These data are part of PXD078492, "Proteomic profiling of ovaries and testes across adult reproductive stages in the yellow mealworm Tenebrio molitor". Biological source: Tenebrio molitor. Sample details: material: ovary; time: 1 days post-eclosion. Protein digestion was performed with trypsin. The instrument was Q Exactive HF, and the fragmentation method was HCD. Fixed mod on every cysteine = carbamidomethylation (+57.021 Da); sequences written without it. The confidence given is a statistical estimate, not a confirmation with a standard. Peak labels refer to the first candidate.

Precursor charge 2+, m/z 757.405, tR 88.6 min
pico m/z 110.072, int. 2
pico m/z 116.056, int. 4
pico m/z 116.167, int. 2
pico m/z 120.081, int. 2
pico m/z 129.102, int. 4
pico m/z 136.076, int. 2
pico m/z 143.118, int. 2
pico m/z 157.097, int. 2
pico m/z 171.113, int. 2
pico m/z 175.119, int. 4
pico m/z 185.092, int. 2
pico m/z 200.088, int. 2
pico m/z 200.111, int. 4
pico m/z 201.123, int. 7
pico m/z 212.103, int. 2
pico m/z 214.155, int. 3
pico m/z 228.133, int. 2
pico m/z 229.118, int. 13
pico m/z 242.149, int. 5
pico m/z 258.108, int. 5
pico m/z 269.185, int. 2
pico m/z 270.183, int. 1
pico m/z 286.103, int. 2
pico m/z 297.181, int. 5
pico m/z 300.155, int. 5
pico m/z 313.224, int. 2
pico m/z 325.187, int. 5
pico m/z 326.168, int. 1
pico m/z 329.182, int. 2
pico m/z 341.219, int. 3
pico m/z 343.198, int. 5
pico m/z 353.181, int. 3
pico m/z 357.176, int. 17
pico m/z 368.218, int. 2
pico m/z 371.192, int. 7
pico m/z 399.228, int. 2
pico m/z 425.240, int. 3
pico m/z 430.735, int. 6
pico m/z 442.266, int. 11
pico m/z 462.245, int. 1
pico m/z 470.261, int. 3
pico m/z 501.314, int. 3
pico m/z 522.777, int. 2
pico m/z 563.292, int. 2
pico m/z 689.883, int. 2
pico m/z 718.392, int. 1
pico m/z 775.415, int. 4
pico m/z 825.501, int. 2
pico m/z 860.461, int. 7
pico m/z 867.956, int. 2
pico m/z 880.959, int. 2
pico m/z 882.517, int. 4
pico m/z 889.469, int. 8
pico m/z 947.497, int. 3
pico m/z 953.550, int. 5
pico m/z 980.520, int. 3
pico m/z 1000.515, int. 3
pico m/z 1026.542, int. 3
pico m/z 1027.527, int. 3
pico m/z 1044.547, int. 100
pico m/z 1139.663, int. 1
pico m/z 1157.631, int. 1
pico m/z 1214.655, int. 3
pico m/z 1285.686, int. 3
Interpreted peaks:
175.119	y1
462.245	y3
563.292	y4
860.461	y7
430.735	y7^2
947.497	y8
1044.547	y9
522.777	y9^2
1157.631	y10
1214.655	y11
1285.686	y12
229.118	b2
300.155	b3
357.176	b4
470.261	b5
1026.542	y9-18
1027.527	y9-17
201.123	a2
329.182	a4
442.266	a5
143.118	int(GI-28)
157.097	int(PS-28)
171.113	int(GI)
185.092	int(PS)
242.149	int(AGI)
258.108	int(EAG)
371.192	int(EAGI)
First choice: VEAGIPSPTVTWTR
ID confidence: very high
Molecular formula: C68H108N18O21; Monoisotopic mass: 1512.7936 Da; Backbone bonds with an ion: 9 of 13; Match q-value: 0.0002; Neutral mass: 1512.795 Da